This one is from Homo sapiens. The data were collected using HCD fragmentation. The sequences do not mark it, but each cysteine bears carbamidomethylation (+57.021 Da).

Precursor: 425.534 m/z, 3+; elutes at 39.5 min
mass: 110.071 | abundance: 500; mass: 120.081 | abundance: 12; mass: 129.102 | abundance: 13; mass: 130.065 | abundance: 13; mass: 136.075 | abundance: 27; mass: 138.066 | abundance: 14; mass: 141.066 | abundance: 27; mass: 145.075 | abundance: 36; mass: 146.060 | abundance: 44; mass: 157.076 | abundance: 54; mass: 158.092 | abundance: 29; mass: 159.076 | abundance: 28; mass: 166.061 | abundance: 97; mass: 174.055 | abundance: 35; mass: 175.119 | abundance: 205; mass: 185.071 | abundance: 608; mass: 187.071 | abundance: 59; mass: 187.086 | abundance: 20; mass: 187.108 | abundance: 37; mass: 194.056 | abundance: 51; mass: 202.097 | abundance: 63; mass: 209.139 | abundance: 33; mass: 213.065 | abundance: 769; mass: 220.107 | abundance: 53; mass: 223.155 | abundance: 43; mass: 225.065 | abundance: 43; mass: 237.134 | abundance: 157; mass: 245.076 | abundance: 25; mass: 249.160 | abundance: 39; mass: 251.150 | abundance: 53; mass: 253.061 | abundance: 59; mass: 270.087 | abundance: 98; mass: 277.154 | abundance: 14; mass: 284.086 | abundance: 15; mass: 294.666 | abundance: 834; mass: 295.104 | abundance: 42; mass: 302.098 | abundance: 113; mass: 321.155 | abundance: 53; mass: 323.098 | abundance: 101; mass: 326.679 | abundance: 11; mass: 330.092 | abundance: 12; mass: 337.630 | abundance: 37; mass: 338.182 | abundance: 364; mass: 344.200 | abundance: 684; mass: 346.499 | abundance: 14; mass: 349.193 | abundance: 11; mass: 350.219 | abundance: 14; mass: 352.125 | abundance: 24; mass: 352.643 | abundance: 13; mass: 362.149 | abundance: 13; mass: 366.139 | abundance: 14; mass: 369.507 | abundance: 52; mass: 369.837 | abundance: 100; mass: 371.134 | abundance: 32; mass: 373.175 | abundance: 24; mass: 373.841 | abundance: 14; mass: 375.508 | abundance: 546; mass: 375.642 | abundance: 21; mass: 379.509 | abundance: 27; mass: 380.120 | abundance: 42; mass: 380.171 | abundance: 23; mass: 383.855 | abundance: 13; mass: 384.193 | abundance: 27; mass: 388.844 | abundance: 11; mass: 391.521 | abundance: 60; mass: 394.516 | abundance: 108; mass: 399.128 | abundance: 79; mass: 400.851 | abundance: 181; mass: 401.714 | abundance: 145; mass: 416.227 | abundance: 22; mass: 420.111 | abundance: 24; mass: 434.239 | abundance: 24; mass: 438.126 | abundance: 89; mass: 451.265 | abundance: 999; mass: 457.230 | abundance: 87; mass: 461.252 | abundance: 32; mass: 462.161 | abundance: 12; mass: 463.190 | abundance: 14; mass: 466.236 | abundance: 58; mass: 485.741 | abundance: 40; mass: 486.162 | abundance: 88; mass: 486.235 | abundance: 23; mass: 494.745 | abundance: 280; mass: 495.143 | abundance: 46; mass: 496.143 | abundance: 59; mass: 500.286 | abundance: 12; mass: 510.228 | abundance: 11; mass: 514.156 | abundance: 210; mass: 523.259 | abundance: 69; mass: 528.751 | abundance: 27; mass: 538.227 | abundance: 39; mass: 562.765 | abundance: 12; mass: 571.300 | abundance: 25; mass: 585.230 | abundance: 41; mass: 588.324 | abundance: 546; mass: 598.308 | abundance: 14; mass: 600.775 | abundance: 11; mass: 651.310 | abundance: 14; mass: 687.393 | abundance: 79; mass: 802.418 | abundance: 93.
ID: (carb)-WGGEDVHLYR (prob. 0.99)
PTMs: carbamylation on the N-terminus | Intensity explained: 56% | Cleavages seen: 9 of 9
Matched peaks: 175.12 is y1 | 338.18 is y2 | 451.27 is y3 | 588.32 is y4 | 294.67 is y4^2+ | 687.39 is y5 | 344.20 is y5^2+ | 802.42 is y6 | 401.71 is y6^2+ | 466.24 is y7^2+ | 494.75 is y8^2+ | 523.26 is y9^2+ | 158.09 is y1-NH3 | 321.16 is y2-NH3 | 434.24 is y3-NH3 | 571.30 is y4-NH3 | 457.23 is y7-H2O^2+ | 485.74 is y8-H2O^2+ | 486.24 is y8-NH3^2+ | 202.10 is a1 | 159.08 is int. GE-CO | 187.07 is int. GE | 209.14 is int. VH-CO | 223.16 is int. HL-CO | 237.13 is int. VH | 245.08 is int. ED | 249.16 is int. LY-CO | 251.15 is int. HL | 277.15 is int. LY | 284.09 is int. GED-H2O | 302.10 is int. GED | 350.22 is int. VHL | 110.07 is immonium H | 136.08 is immonium Y